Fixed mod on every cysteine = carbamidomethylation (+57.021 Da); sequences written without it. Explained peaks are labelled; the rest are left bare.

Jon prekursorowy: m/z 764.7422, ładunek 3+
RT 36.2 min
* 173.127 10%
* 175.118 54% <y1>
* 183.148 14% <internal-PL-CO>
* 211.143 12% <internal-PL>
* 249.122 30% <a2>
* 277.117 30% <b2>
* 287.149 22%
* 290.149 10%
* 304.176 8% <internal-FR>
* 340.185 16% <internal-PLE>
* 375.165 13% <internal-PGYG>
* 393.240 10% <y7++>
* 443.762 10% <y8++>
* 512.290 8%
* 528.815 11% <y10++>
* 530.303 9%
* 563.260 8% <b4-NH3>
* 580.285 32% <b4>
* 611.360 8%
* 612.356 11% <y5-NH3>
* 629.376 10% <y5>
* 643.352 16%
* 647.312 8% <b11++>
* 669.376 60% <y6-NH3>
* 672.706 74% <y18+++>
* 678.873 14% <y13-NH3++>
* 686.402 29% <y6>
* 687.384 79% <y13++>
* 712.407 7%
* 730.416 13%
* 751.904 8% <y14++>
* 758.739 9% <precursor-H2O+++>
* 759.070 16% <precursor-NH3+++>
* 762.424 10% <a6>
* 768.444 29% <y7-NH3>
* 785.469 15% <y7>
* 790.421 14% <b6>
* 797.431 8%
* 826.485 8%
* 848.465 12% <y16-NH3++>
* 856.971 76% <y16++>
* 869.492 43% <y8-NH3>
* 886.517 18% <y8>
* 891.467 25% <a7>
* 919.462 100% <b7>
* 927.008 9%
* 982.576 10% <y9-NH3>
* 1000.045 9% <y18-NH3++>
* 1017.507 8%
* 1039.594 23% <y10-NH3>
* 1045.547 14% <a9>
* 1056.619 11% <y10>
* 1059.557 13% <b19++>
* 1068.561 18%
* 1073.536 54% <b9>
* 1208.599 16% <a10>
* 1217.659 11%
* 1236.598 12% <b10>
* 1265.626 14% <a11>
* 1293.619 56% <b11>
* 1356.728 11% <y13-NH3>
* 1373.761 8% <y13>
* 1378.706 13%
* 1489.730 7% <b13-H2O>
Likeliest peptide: FEFRPLEPGYGLTVGNALRR
Estimated probability: 0.99
PTMs: none
Formula: C105H162N30O28
Theoretical neutral mass: 2291.2175 Da
Mass error: -5.5 ppm
Intensity explained: 87%
Source protein: DNA-directed RNA polymerase subunit alpha (rpoA, A5FN15)
Observed mass: 2291.205 Da
Stretches of unproven order: F1-E2, F3-R4, P5-L6, P8-G9, N16-R19

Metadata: The origin of the sample is Flavobacterium johnsoniae UW101. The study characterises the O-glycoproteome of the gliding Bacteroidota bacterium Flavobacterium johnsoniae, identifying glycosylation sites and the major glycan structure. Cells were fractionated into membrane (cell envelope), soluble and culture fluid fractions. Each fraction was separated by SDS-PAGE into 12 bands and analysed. Experimental condition: strain: UW101; material: soluble fraction; extract: SDS-PAGE gel bands, trypsin digest. The proteins were cleaved with trypsin. The instrument used was Orbitrap Fusion Lumos.